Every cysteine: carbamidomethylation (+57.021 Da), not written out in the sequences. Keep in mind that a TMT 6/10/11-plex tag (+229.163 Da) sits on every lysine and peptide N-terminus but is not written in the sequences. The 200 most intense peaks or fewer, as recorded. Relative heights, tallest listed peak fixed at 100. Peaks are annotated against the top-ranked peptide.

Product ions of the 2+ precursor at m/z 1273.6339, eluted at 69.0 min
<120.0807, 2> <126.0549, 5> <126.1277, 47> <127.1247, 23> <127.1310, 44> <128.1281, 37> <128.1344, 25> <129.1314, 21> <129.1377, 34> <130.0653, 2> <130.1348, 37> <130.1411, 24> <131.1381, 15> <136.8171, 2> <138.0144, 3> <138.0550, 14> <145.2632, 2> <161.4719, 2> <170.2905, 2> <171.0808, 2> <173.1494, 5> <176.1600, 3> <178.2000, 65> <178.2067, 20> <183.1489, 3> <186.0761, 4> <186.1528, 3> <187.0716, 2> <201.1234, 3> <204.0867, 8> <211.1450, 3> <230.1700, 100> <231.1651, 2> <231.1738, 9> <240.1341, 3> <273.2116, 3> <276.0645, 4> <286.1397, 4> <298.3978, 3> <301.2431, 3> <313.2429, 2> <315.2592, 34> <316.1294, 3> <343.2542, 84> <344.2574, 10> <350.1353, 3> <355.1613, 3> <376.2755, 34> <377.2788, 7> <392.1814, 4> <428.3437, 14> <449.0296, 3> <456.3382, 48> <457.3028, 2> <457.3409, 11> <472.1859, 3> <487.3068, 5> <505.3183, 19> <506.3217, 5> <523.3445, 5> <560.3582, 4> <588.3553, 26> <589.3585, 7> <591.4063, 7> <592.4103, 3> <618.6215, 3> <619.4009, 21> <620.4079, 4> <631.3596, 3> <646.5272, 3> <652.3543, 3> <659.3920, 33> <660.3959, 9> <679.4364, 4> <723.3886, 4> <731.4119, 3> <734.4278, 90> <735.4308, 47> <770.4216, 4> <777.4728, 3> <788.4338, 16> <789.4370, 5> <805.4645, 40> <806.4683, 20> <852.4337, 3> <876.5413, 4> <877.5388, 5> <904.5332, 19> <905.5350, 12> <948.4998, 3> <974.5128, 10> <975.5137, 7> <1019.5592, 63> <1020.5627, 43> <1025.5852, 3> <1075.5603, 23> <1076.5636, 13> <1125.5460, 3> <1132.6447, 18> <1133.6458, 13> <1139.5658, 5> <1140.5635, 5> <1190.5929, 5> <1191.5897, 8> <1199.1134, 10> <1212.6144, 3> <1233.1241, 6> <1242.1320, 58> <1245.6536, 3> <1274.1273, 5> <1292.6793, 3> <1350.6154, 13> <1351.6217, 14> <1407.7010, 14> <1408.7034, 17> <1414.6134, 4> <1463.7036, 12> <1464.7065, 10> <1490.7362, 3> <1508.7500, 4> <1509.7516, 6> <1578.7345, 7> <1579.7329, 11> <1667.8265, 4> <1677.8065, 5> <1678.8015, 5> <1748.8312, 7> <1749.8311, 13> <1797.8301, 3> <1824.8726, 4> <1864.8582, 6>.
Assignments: 126.1277 -> reporter; 127.1247 -> reporter; 127.1310 -> reporter; 128.1281 -> reporter; 128.1344 -> reporter; 129.1314 -> reporter; 129.1377 -> reporter; 130.1348 -> reporter; 130.1411 -> reporter; 131.1381 -> reporter; 187.0716 -> int. DA; 230.1700 -> tag ion; 231.1738 -> tag ion 13C; 276.0645 -> int. CD; 286.1397 -> int. DAV; 315.2592 -> a1; 316.1294 -> int. WE; 343.2542 -> b1; 344.2574 -> b1 13C; 350.1353 -> int. YDA; 376.2755 -> y1; 377.2788 -> y1 13C; 392.1814 -> int. IYD; 428.3437 -> a2; 456.3382 -> b2; 457.3409 -> b2 13C; 487.3068 -> y2-H2O; 505.3183 -> y2; 506.3217 -> y2 13C; 588.3553 -> y3-CH4SO; 589.3585 -> y3-CH4SO 13C; 591.4063 -> a3; 592.4103 -> a3 13C; 619.4009 -> b3; 620.4079 -> b3 13C; 652.3543 -> y3; 659.3920 -> y4-CH4SO; 660.3959 -> y4-CH4SO 13C; 723.3886 -> y4; 734.4278 -> b4; 735.4308 -> b4 13C; 777.4728 -> a5; 788.4338 -> y5-CH4SO; 789.4370 -> y5-CH4SO 13C; 805.4645 -> b5; 806.4683 -> b5 13C; 852.4337 -> y5; 876.5413 -> a6; 904.5332 -> b6; 905.5350 -> b6 13C; 974.5128 -> y6-CH4SO; 975.5137 -> y6-CH4SO 13C; 1019.5592 -> b7; 1020.5627 -> b7 13C; 1075.5603 -> y7-CH4SO; 1076.5636 -> y7-CH4SO 13C; 1132.6447 -> b8; 1133.6458 -> b8 13C; 1139.5658 -> y7; 1140.5635 -> y7 13C; 1190.5929 -> y8-CH4SO; 1292.6793 -> b9; 1350.6154 -> y9-CH4SO; 1351.6217 -> y9-CH4SO 13C; 1407.7010 -> b10; 1408.7034 -> b10 13C; 1414.6134 -> y9; 1463.7036 -> y10-CH4SO; 1464.7065 -> y10-CH4SO 13C; 1490.7362 -> b11-H2O; 1508.7500 -> b11; 1509.7516 -> b11 13C; 1578.7345 -> y11-CH4SO; 1579.7329 -> y11-CH4SO 13C; 1677.8065 -> y12-CH4SO; 1678.8015 -> y12-CH4SO 13C; 1748.8312 -> y13-CH4SO; 1749.8311 -> y13-CH4SO 13C
Candidates:
1) LIYDAVDICDTWEAM[+15.9949]EK	confident, 99%
Backbone bonds with an ion: 16 of 16
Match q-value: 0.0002
Protein's organism: Mus musculus
Residues whose order the peaks leave open: none

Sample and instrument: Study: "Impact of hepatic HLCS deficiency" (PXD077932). The sample under study is from Mus musculus. Experimental condition: run type: fraction series; material: liver; genotype: Hlcs floxed; time: 24 h fasted; tmt mix: eGFP-injected control and iCre-injected Hlcs liver knockout; fraction: 2. Proteins were digested with trypsin. Note that the data were acquired on Orbitrap Fusion Lumos with HCD fragmentation.